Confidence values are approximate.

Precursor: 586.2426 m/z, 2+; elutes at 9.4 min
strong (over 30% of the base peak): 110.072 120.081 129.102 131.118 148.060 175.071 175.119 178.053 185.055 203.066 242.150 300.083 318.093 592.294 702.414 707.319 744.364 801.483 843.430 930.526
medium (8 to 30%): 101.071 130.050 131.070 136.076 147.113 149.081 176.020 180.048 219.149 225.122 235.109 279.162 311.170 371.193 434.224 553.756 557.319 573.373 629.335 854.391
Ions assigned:
y1 +E 148.06
y4 +KAS 434.22
y6 +GT 592.29
y7 +N(+0.98) 707.32
y8 +F 854.39
b2 +DS 203.07
b3 +D 318.09
y1-H2O 130.05
b2-H2O 185.06
b3-H2O 300.08
a2 175.07
imm(F) 120.08
Best match: DSDFN(+0.98)GTKASE [99%]
Chemical formula: C47H70N12O23
Monoisotopic mass: 1170.4677 Da
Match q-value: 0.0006
Species: Mus musculus
Measured neutral mass: 1170.471 Da

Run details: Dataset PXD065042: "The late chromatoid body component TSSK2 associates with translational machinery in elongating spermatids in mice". Sample from Mus musculus. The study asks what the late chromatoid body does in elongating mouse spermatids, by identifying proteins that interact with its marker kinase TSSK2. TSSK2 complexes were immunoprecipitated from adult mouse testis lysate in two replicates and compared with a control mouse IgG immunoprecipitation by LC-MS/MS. Sample conditions: strain: C57BL/6; material: testis lysate; treatment: anti-TSSK2 immunoprecipitation; extract: co-immunoprecipitation on Protein G beads. enzyme=trypsin. Fragmentation: HCD; instrument: Q Exactive HF.